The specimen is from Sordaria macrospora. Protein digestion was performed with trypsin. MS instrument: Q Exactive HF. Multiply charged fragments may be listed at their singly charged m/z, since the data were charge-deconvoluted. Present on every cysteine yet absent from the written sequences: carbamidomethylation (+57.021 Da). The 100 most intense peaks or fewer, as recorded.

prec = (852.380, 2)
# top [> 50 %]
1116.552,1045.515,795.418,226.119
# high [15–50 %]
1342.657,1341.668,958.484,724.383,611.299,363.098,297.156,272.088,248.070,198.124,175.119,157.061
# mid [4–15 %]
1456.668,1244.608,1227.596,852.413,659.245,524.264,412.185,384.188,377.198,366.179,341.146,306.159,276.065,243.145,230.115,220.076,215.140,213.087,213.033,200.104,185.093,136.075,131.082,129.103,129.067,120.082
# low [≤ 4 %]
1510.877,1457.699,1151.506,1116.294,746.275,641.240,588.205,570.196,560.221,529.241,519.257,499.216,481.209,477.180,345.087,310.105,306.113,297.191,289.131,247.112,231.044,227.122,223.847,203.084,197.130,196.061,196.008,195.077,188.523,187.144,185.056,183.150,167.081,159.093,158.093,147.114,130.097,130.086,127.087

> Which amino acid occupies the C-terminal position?
Arginine [R].

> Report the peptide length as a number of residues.
Length: 15 residues.

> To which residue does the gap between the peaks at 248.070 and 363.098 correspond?
Between the peaks lies a gap of 115.028, matching aspartate (D), for which the residue mass is 115.027.

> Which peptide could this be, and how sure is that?
SCDPQASYALSFAMR
Estimated confidence: very high
Alternative assignments: none

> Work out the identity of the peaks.
120.082	immonium F
136.075	immonium Y
158.093	y1-NH3
175.119	y1
185.093	internal DP-CO
198.124	internal PQ-CO
200.104	internal QA
203.084	internal AM
213.087	internal DP
220.076	a2
226.119	internal PQ
227.122	internal PQ iso1
248.070	b2
276.065	internal CD
289.131	y2-NH3
297.156	internal PQA
306.159	y2
341.146	internal DPQ
345.087	b3-H2O
363.098	b3
377.198	y3
384.188	internal PQAS
412.185	internal DPQA
524.264	y4
570.196	b5-H2O
588.205	b5
611.299	y5
641.240	b6-H2O
659.245	b6
724.383	y6
746.275	b7
795.418	y7
958.484	y8
1045.515	y9
1116.552	y10
1227.596	y11-NH3
1244.608	y11
1341.668	y12

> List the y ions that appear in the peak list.
y1, y2, y3, y4, y5, y6, y7, y8, y9, y10, y11 and y12.

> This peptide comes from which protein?
Cysteine protease (SMACR_08321, A0A8S8ZN70), residues 202 to 216.

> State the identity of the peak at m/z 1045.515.
m/z 1045.515 is assigned as y9, that is, the last 9 residues (SYALSFAMR), charge 1+.